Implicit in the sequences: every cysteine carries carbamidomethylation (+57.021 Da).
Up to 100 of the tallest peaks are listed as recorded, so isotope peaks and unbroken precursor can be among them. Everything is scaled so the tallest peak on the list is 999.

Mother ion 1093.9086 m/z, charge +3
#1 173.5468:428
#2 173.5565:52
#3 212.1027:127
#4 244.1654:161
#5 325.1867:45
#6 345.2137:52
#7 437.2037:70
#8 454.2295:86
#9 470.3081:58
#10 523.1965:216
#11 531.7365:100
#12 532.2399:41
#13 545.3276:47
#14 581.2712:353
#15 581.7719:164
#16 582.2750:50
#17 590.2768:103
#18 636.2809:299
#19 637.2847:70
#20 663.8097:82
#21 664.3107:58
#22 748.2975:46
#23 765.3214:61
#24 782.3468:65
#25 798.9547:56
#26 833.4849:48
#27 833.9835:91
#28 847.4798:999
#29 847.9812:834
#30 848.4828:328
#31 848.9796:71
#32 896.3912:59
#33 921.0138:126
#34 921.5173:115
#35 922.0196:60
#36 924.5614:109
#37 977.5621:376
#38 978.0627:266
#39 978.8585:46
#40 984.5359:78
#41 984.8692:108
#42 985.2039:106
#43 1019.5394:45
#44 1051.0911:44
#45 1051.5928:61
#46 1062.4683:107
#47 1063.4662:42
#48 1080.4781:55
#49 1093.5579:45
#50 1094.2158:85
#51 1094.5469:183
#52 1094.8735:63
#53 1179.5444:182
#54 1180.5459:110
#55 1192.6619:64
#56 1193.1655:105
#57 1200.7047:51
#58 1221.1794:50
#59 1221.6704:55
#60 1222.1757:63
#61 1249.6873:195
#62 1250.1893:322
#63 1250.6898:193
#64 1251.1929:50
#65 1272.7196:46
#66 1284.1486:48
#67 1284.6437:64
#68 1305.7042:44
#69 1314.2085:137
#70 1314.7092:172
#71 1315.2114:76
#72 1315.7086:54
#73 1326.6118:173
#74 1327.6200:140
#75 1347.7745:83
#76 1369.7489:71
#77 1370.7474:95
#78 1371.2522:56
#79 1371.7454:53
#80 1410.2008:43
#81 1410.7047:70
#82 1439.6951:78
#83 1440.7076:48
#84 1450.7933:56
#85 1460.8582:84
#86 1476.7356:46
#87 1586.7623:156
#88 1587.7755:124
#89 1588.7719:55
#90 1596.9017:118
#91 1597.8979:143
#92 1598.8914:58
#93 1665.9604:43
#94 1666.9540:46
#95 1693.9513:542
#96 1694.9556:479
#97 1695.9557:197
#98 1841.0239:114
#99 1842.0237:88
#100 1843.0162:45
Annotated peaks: 212.1027 int PN | 244.1654 y2 | 325.1867 int PNL | 345.2137 y3 | 454.2295 int PNLE | 523.1965 b5-NH3 | 545.3276 y5 | 636.2809 b6-NH3 | 637.2847 b6-NH3 13C | 765.3214 b7-NH3 | 782.3468 b7 | 798.9547 y14++ | 847.4798 y15++ | 847.9812 y15++ 13C | 848.4828 y15++ 13C2 | 848.9796 y15++ 13C3 | 896.3912 b9 | 921.0138 y16++ | 921.5173 y16++ 13C | 922.0196 y16++ 13C2 | 977.5621 y17++ | 978.0627 y17++ 13C | 984.5359 y27+++ | 984.8692 y27+++ 13C | 985.2039 y27+++ 13C2 | 1051.0911 y18++ | 1051.5928 y18++ 13C | 1062.4683 b11-H2O | 1063.4662 b11-H2O 13C | 1080.4781 b11 | 1179.5444 b12 | 1180.5459 b12 13C | 1192.6619 y21++ | 1193.1655 y21++ 13C | 1221.1794 y22++ | 1221.6704 y22++ 13C | 1222.1757 y22++ 13C2 | 1249.6873 y23++ | 1250.1893 y23++ 13C | 1250.6898 y23++ 13C2 | 1251.1929 y23++ 13C3 | 1272.7196 y11 | 1305.7042 y24-NH3++ | 1314.2085 y24++ | 1314.7092 y24++ 13C | 1315.2114 y24++ 13C2 | 1315.7086 y24++ 13C3 | 1326.6118 b13 | 1327.6200 b13 13C | 1370.7474 y25++ | 1371.2522 y25++ 13C | 1371.7454 y25++ 13C2 | 1439.6951 b14 | 1440.7076 b14 13C | 1586.7623 b15 | 1587.7755 b15 13C | 1588.7719 b15 13C2 | 1596.9017 y14 | 1597.8979 y14 13C | 1598.8914 y14 13C2 | 1693.9513 y15 | 1694.9556 y15 13C | 1695.9557 y15 13C2 | 1841.0239 y16 | 1842.0237 y16 13C | 1843.0162 y16 13C2
Rank 1: CPAPNLEGGPSVFIFPPNIK[+27.9949]DVLMISLTPK, probability 45% or CPAPNLEGGPSVFIFPPNIKDVLMIS[+27.9949]LTPK, probability 30%
The fragments leave the site open.
Observed mass: 3278.704 Da

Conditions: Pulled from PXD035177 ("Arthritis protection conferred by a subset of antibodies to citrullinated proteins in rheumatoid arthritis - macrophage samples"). The material is from Mus musculus. LPS-stimulated macrophage membrane/cytosolic protein extract immunoprecipitated with biotinylated antibodies on streptavidin beads; DTT/iodoacetamide, trypsin digestion, C18 desalting; nanoLC C18 50 cm, 80 min gradient, Orbitrap Fusion Lumos. Sample details: material: macrophage protein extract; treatment: LPS stimulation overnight; dose: 500 ng/ml LPS; extract: immunoprecipitation with biotinylated monoclonal antibody. The sample was digested using trypsin. Instrument: Orbitrap Fusion Lumos; fragmentation: HCD.